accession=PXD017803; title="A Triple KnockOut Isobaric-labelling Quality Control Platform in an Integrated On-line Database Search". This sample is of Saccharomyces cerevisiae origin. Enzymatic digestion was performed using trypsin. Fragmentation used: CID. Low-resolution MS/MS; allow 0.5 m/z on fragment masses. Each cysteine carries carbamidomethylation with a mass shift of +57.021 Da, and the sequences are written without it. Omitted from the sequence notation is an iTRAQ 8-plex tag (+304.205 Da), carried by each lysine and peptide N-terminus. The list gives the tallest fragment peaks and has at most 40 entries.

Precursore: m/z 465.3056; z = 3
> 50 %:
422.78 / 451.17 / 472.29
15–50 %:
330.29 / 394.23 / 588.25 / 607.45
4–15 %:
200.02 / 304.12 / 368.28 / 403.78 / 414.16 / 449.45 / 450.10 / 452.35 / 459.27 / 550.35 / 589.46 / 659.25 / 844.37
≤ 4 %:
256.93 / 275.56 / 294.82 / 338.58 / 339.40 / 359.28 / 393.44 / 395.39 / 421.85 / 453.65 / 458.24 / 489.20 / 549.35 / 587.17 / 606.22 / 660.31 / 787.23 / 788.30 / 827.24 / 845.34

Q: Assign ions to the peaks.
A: 451.17 y1 +K; 550.35 y2 +V; 275.56 y2(2+); 607.45 y3 +G; 304.12 y3(2+); 368.28 y4(2+) +Q; 403.78 y5(2+) +A; 453.65 y6(2+) +V; 489.20 b2 +AL; 588.25 b3 +V; 659.25 b4 +A; 330.29 b4(2+); 787.23 b5 +Q; 394.23 b5(2+); 844.37 b6 +G; 422.78 b6(2+); 472.29 b7(2+) +V; 459.27 precursor-H2O(3+); 452.35 y1 M+1; 660.31 b4 M+1; 788.30 b5 M+1; 845.34 b6 M+1

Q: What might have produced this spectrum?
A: ALVAQGVK (confidence 0.99)

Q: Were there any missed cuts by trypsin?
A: No.